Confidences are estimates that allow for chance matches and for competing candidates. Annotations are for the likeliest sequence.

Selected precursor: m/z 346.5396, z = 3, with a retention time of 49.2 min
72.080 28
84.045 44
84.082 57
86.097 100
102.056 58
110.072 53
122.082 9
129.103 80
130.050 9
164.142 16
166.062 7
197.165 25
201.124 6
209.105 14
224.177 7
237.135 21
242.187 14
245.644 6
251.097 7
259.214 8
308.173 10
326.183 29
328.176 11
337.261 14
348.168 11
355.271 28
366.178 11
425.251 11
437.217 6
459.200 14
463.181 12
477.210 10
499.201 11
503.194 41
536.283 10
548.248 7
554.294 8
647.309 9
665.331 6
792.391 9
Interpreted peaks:
* 72.08 = imm(V)
* 84.05 = imm(E-H2O)
* 84.08 = imm(K-NH3)
* 86.10 = imm(L/I)
* 102.06 = imm(E)
* 110.07 = imm(H)
* 224.18 = b(2)-H2O
* 242.19 = b(2)
* 308.17 = y(3)-H2O
* 326.18 = y(3)
* 337.26 = b(3)-H2O
* 348.17 = int(EVH-H2O)
* 355.27 = b(3)
* 366.18 = int(EVH)
* 425.25 = y(4)
* 437.22 = int(EVHA)
* 536.28 = y(5)-H2O
* 554.29 = y(5)
* 665.33 = y(6)-H2O
Candidates, best first: {"KLIEEVHAV": "99%"}
Monoisotopic mass: 1036.5917 Da; Precursor error: +5.1 ppm; Bonds covered: 5 of 8; Observed mass: 1036.597 Da; Residues whose order the peaks leave open: K1-L2, H7-V9

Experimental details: This one is from Homo sapiens. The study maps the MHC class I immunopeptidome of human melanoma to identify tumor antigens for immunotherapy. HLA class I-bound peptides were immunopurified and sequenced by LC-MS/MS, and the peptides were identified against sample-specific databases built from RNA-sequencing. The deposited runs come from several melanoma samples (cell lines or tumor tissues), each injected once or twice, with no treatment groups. The sample: extract: MHC class I immunoprecipitated peptides. The spectra come from peptides that were not subjected to protease digestion. Instrument of acquisition: orbitrap.